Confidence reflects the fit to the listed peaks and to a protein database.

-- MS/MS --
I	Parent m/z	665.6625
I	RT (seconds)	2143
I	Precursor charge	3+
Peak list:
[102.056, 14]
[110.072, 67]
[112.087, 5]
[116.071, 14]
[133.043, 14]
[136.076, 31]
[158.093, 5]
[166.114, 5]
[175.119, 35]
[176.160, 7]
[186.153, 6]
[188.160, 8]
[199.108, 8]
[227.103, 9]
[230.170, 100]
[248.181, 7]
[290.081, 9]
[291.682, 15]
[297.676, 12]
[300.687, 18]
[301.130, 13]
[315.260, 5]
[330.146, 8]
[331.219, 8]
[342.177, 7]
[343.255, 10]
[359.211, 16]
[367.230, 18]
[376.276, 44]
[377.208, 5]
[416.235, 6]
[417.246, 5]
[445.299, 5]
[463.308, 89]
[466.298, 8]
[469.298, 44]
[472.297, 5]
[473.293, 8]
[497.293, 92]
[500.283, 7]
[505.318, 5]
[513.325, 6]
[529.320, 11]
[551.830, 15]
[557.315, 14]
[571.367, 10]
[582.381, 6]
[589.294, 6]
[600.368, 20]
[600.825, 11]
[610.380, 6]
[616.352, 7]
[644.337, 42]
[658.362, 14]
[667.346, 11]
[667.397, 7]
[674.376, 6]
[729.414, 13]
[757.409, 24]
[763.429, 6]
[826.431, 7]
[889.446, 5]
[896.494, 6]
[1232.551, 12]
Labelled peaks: 376.276 = y1, 463.308 = y2, 600.368 = y3, 300.687 = y3^2, 763.429 = y4, 497.293 = b3, 757.409 = b5, 1232.551 = b9, 445.299 = y2-H2O, 291.682 = y3-H2O^2, 469.298 = a3, 729.414 = a5, 290.081 = C(+57.02)E internal, 301.130 = YH internal, 102.056 = immonium E, 110.072 = immonium H, 133.043 = immonium C(cam), 136.076 = immonium Y, 230.170 = whole tag
Ranking:
1. (+229.16)-D(-18.01)GLPYC(+57.02)EADYHSK(+229.16)	very likely, 85%
PTMs: a TMT 6/10/11-plex tag on the N-terminus, dehydration on D1, carbamidomethylation on C6 and a TMT 6/10/11-plex tag on K13
Elemental formula: C83[13C]8H133N19[15N]2O27S
Precursor error: +2.4 ppm
Share of listed intensity explained: 59%
Bonds covered: 6 of 12
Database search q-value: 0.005
From protein: Actin-binding LIM protein 2 (Ablim2, Q8BL65)
Protein positions: 195-207
Protein's organism: Mus musculus
Order not fixed by the main ion series: D1-L3, P4-Y5, C6-D9

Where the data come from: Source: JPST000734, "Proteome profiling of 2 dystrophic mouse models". Organism: Mus musculus. Sample details: strain: C57BL/6 background; material: tibialis anterior muscle; health: mixed: healthy and Duchenne muscular dystrophy models; time: 16 weeks of age; multiplexed genotypes: wild type, mdx, mdx52 (3 mice each); fraction: IEF fraction 44. Peptides were generated by digestion with trypsin. Setup: Q Exactive, HCD.